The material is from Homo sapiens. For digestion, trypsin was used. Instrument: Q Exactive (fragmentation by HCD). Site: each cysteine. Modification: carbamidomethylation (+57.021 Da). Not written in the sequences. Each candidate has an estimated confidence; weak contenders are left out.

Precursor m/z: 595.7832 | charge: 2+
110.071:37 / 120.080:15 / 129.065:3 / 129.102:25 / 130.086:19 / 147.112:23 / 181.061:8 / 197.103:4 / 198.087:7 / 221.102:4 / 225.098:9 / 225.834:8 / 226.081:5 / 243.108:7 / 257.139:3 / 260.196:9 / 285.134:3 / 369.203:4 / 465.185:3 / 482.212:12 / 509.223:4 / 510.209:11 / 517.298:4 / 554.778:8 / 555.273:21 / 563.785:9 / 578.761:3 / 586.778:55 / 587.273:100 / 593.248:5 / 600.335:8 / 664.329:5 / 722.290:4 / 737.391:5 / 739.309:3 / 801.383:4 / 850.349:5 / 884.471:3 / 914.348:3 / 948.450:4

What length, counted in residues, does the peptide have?
9 residues long.

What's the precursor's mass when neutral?
In daltons, 1189.552, from (m/z − 1.00728) × 2.

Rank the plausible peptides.
QNFHM[Oxidation]EQLK
Estimated confidence: almost certain
Not ruled out: nothing close

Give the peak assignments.
587.273 = p-NH3^2, 586.778 = p-H2O^2, 110.071 = imm H, 129.102 = y1-H2O, 147.112 = y1, 130.086 = y1-NH3, 120.080 = imm F, 510.209 = b4-NH3, 225.098 = b2-H2O, 563.785 = p-CH4SO^2, 260.196 = y2, 600.335 = y5-CH4SO, 243.108 = b2, 226.081 = b2-NH3, 664.329 = y5, 737.391 = y6-CH4SO, 801.383 = y6, 517.298 = y4, 948.450 = y7, 509.223 = b4-H2O, 257.139 = int(FH-CO), 739.309 = b6-CH4SO, 285.134 = int(FH), 914.348 = b7-NH3

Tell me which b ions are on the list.
b2.

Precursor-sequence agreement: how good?
The deviation from the calculated m/z of 595.7848 is -2.6 ppm.

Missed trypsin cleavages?
The peptide contains none.